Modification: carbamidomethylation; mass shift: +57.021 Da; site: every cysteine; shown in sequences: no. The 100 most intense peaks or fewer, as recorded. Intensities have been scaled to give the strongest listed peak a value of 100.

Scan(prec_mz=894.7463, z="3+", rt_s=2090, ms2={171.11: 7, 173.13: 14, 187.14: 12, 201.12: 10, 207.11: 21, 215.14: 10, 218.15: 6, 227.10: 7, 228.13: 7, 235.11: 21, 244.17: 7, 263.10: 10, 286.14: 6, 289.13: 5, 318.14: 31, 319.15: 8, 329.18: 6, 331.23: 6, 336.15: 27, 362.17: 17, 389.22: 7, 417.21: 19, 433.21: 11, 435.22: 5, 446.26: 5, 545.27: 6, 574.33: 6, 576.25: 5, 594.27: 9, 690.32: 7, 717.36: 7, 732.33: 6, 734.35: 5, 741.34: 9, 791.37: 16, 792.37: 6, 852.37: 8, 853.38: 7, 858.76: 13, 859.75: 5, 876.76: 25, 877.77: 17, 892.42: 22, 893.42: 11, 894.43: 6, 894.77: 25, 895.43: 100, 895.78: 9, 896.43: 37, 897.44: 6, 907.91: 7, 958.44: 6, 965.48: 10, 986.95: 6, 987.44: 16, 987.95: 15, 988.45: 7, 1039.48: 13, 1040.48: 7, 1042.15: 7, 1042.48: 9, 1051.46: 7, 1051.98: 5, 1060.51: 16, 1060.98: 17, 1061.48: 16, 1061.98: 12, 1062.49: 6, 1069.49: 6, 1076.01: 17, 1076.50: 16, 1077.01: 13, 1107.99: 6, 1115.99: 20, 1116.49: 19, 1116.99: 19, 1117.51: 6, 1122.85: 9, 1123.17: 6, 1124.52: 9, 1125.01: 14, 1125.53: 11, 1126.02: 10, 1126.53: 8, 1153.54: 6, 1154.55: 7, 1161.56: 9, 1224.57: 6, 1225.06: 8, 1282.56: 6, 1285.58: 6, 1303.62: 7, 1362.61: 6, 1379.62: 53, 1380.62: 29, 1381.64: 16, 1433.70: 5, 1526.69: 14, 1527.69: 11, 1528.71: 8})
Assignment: AYTVQFGTCKFPENFTGCQDLAK [99%]
Formula: C119H176N30O37S2
Theoretical neutral mass: 2681.2254 Da
Intensity explained: 46%
Cleavages seen: 18 of 22
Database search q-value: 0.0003
Protein match: Photosystem I reaction center subunit N, chloroplastic (LOC104222818, A0A1U7W5F6)
Position in protein: 115-137
Peak identities: 218.15 (y(2) +AK), 331.23 (y(3) +L), 446.26 (y(4) +D), 574.33 (y(5) +Q), 734.35 (y(6) +C), 791.37 (y(7) +G), 892.42 (y(8) +T), 1039.48 (y(9) +F), 1153.54 (y(10) +N), 1282.56 (y(11) +E), 1379.62 (y(12) +P), 690.32 (y(12)^2+), 1526.69 (y(13) +F), 907.91 (y(15)^2+ +CK), 958.44 (y(16)^2+ +T), 986.95 (y(17)^2+ +G), 1124.52 (y(19)^2+ +QF), 1224.57 (y(21)^2+ +TV), 235.11 (b(2) +AY), 336.15 (b(3) +T), 435.22 (b(4) +V), 1303.62 (b(11)), 201.12 (y(2)-17), 1362.61 (y(12)-17), 1051.46 (y(18)-18^2+), 1051.98 (y(18)-17^2+), 1115.99 (y(19)-17^2+), 318.14 (b(3)-18), 417.21 (b(4)-18), 545.27 (b(5)-18), 1285.58 (b(11)-18), 207.11 (a(2)), 227.10 (int(PE)), 228.13 (int(VQ)), 289.13 (int(CK)), 329.18 (int(TVQ)), 319.15 (b(3)-18 isotope), 792.37 (y(7) isotope), 893.42 (y(8) isotope), 894.43 (y(8) 2nd isotope), 1040.48 (y(9) isotope), 1116.49 (y(19)-17^2+ isotope), 1116.99 (y(19)-17^2+ 2nd isotope), 1125.01 (y(19)^2+ isotope), 1154.55 (y(10) isotope), 1225.06 (y(21)^2+ isotope), 1380.62 (y(12) isotope), 1527.69 (y(13) isotope), 1528.71 (y(13) 2nd isotope)

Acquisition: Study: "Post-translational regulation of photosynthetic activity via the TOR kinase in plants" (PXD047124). Species sampled: Nicotiana benthamiana. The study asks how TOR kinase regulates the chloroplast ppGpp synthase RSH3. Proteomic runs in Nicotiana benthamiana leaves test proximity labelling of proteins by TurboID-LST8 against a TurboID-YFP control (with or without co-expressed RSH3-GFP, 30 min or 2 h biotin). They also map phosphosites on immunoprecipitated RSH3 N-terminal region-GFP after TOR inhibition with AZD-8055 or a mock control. Digestion of the proteins employed trypsin. The spectra come from Q Exactive, and fragmentation was by HCD.